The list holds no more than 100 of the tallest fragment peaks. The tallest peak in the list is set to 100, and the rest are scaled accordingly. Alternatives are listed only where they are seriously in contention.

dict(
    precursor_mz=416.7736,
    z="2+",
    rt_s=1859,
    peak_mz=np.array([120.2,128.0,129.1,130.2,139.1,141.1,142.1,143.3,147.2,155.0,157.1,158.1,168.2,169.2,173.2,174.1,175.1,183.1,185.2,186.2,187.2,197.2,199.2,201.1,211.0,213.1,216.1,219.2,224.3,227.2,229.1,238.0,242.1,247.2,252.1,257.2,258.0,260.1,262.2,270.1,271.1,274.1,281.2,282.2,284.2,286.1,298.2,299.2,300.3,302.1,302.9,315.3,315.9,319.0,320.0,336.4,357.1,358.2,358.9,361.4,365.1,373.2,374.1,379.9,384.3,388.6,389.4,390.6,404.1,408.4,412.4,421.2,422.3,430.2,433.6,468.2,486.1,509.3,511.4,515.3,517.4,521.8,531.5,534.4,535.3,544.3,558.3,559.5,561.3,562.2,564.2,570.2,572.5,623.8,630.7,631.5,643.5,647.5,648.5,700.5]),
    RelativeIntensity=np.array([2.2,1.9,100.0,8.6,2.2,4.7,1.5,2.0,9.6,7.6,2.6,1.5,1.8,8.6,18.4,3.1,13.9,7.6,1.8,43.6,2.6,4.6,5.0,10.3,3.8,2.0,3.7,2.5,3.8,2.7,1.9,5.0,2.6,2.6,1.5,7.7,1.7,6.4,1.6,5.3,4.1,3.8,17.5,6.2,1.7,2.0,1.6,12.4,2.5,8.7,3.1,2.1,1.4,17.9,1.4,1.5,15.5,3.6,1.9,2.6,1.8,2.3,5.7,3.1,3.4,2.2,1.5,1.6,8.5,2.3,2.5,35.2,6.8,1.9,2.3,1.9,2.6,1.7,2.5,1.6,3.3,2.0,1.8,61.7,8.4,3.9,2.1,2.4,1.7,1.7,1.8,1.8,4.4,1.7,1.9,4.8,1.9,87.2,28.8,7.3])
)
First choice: GKLIFVR
Chance of being right: 99%
PTMs: none
Elemental formula: C40H69N11O8
Theoretical neutral mass: 831.5331 Da
Precursor error: -0.5 ppm
Matched intensity: 45%
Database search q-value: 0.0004
Organism: Methylorubrum extorquens
Observed mass: 831.533 Da
Residues the ladder does not order: G1-K2
Explained peaks: 120.2 immonium F, 157.1 y1-H2O, 169.2 b2-NH3, 175.1 y1, 186.2 b2, 257.2 y2-NH3, 274.1 y2, 281.2 b3-H2O, 299.2 b3, 421.2 y3, 422.3 y3 13C, 534.4 y4, 535.3 y4 13C, 647.5 y5, 648.5 y5 13C

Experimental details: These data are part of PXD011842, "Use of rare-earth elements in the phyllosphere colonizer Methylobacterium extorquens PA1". The sample material stems from Methylorubrum extorquens PA1. The digestion used trypsin. Acquired on Orbitrap Fusion with HCD. Fragment masses are of low resolution, good to about 0.5 m/z.